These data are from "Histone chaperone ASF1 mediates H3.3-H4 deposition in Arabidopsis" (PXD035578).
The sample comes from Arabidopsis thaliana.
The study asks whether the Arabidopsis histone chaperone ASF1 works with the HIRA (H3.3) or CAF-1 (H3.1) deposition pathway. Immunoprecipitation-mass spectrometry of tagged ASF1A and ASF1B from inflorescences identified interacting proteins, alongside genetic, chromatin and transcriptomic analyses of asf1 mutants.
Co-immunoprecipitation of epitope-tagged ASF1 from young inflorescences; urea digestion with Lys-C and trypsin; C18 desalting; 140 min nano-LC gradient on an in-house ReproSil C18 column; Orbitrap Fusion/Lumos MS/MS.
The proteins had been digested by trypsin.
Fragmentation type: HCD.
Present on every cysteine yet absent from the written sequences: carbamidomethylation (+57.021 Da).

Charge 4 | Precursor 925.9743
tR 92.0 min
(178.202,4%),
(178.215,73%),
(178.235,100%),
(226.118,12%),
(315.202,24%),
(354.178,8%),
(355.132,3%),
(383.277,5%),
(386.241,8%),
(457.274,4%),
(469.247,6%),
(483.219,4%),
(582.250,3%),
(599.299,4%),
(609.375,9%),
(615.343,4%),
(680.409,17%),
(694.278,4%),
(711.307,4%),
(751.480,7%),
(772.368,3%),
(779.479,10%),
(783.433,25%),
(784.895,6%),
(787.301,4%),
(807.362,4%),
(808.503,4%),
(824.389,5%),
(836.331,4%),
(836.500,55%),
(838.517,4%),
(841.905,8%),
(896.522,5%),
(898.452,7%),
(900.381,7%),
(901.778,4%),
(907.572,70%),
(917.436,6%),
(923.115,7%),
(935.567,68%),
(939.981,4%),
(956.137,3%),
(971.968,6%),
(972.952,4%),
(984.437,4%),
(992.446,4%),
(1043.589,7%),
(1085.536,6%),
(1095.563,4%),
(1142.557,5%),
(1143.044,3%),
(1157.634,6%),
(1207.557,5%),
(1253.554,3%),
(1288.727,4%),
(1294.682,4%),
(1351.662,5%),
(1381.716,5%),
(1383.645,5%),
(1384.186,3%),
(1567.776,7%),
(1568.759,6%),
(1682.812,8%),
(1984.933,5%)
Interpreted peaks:
y3 +PAK 315.202
y4 +A 386.241
y5 +A 457.274
y7 +SA 615.343
y9 +PA 783.433
y10 +L 896.522
y11 +F 1043.589
y12 +N 1157.634
y13 +H 1294.682
y14 +S 1381.716
y16 +GE 1567.776
y17 +N(+0.98) 1682.812
y17^2+ 841.905
y18^2+ +I 898.452
y18^3+ 599.299
y19^2+ +M(+15.99) 971.968
y21^2+ +NI 1085.536
y22^2+ +N 1142.557
y26^2+ 1383.645
b3 +RII 383.277
b5 +PE 609.375
b6 +A 680.409
b7 +V 779.479
b8 +G 836.500
b9 +V 935.567
b12 +PQQ 1288.727
y26-CH4SO^2+ 1351.662
a7 751.480
a8 808.503
a9 907.572
int PQ 226.118
int PQQ 354.178
int PQQE 483.219
int PQQENN 711.307
Proposed sequence: RIIPEAVGVPQQENNIM(+15.99)IN(+0.98)GESHNFLPASAAAPAK (0.70)
Precursor neutral mass: 3699.868 Da